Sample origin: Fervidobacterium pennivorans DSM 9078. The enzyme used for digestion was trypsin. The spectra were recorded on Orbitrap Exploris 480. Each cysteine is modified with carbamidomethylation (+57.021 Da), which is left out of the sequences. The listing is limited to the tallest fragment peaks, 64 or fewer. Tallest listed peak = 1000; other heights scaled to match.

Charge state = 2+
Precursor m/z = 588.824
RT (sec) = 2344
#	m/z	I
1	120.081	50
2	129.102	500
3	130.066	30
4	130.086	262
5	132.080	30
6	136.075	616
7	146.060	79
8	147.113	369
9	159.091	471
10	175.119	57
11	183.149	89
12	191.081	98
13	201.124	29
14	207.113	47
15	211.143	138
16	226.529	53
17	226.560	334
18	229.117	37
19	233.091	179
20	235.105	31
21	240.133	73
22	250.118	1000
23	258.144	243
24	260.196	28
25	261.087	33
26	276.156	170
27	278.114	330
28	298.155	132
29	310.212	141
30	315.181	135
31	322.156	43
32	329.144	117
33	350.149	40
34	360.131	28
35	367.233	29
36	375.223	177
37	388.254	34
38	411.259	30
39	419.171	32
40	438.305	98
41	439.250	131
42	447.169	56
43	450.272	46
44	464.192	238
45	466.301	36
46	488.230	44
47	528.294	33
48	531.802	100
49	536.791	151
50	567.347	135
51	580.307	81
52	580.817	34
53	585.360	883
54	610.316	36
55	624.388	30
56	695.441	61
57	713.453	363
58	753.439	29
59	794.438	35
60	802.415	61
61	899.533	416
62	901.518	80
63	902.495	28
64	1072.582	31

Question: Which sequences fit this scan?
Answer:
* NYWKPIVEK | very strong

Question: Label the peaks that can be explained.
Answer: 250.118 is a2 | 585.360 is y5 | 136.075 is imm. Y | 129.102 is y1-H2O | 159.091 is imm. W | 899.533 is y7 | 147.113 is y1 | 713.453 is y6 | 278.114 is b2 | 130.086 is y1-NH3 | 258.144 is y2-H2O | 464.192 is b3 | 375.223 is y3 | 276.156 is y2 | 310.212 is internal PIV | 211.143 is internal PI | 315.181 is internal WK | 567.347 is y5-H2O | 531.802 is y8^2 | 438.305 is internal KPIV | 183.149 is internal PI-CO | 580.307 is p-NH3^2 | 695.441 is y6-H2O | 447.169 is b3-NH3 | 450.272 is y7^2 | 322.156 is internal YW-CO | 350.149 is internal YW | 229.117 is internal VE | 261.087 is b2-NH3 | 201.124 is internal VE-CO

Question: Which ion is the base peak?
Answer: Identity of m/z 250.118: a2 - the first 2 residues (NY), charge 1+, minus CO.

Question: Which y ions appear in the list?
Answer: y1, y2, y3, y5, y6, y7 and y8.